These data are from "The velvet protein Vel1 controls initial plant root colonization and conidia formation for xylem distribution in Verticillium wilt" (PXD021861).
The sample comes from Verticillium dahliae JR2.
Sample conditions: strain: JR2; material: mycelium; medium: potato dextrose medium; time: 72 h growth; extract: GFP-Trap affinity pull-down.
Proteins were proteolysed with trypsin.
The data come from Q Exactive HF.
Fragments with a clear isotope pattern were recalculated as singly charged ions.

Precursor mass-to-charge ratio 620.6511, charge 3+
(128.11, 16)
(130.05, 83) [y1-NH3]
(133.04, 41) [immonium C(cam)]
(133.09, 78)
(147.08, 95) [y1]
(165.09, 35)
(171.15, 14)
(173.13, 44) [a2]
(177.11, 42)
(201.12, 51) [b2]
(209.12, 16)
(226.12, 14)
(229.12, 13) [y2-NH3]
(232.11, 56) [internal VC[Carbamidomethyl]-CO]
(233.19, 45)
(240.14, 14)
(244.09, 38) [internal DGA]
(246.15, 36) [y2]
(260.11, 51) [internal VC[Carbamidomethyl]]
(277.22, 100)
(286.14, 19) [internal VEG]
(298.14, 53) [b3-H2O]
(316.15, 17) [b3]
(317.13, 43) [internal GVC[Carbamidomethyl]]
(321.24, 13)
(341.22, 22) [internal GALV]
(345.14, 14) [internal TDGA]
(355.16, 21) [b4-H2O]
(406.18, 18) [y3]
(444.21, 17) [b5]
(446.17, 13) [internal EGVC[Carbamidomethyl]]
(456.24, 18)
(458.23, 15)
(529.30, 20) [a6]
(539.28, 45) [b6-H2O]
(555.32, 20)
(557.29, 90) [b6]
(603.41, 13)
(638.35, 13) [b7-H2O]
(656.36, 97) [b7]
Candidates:
#1 VTDGALVVVDTVEGVC[Carbamidomethyl]VQ | 0.90
Modifications: carbamidomethylation on C16
Chemical formula: C79H134N20O29S
Share of listed intensity explained: 69%
Protein match: Elongation factor 2 (BJF96_g2398, A0A2J8CTE7)
Residues: 123-140
Organism: Verticillium dahliae
Measured neutral mass: 1858.931 Da
Specificity: one end was not made by the enzyme